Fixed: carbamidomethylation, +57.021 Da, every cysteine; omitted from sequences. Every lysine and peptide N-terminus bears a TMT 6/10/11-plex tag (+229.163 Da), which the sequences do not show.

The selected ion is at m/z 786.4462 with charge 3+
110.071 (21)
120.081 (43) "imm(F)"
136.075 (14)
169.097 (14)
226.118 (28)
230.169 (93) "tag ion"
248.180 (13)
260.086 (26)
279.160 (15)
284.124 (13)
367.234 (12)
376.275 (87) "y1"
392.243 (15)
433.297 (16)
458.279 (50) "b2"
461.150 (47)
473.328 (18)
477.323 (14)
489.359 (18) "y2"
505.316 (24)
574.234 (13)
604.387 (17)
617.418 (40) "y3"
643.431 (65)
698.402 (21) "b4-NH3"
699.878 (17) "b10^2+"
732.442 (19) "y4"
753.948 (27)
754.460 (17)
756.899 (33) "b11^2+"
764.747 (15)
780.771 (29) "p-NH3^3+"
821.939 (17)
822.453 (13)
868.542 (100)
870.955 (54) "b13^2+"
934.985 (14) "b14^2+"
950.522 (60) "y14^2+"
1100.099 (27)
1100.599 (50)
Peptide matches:
  LDTRPPNVFENLDQLK	confident
Formula: C100[13C]8H175N25[15N]2O31 | Cleavages seen: 7 of 15 | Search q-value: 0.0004 | From protein: Neurobeachin-like protein 2 (NBEAL2, A0A8V1A682) | Residues: 2376-2391 | Protein's organism: Gallus gallus | Observed mass: 2356.317 Da | Residues the ladder does not order: L1-D2, T3-E10

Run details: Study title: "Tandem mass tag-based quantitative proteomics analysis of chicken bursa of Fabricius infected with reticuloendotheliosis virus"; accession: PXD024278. Sample species: Gallus gallus. Recorded for this sample: strain: specific-pathogen-free chicken; material: bursa of Fabricius; fraction: 5. Digestion protease: trypsin. Instrument: Q Exactive Plus, HCD.